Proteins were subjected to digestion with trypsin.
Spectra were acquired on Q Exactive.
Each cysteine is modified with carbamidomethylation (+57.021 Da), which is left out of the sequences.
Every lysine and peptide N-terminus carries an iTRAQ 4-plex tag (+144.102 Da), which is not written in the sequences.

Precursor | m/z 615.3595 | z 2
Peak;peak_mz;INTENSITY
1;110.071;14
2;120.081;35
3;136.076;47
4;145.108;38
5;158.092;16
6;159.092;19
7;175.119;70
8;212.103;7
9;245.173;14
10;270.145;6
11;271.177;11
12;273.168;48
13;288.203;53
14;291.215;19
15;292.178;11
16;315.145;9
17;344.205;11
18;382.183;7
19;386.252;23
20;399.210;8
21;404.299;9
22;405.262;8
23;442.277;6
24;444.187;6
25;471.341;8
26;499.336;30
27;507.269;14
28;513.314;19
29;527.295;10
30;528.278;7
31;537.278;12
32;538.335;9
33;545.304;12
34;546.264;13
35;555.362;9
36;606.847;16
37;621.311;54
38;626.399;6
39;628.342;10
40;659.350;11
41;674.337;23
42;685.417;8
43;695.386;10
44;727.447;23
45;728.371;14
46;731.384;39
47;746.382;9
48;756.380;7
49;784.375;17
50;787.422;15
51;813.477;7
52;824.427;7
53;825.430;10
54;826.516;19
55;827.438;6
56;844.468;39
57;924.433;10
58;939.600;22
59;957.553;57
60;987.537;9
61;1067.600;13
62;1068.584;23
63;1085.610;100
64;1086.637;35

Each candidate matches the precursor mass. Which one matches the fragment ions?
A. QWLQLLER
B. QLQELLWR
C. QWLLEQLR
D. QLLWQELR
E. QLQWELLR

D; QLLWQELR.

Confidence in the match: 99%
Marked peaks: 145.11 [cleaved tag], 158.09 [y1-NH3], 159.09 [immonium W], 175.12 [y1], 245.17 [a1], 271.18 [y2-NH3], 273.17 [b1], 288.20 [y2], 386.25 [b2], 444.19 [internal WQE], 471.34 [a3], 499.34 [b3], 527.30 [y4-H2O], 528.28 [y4-NH3], 545.30 [y4], 606.85 [precursor-NH3++], 685.42 [b4], 731.38 [y5], 813.48 [b5], 827.44 [y6-NH3], 844.47 [y6], 957.55 [y7]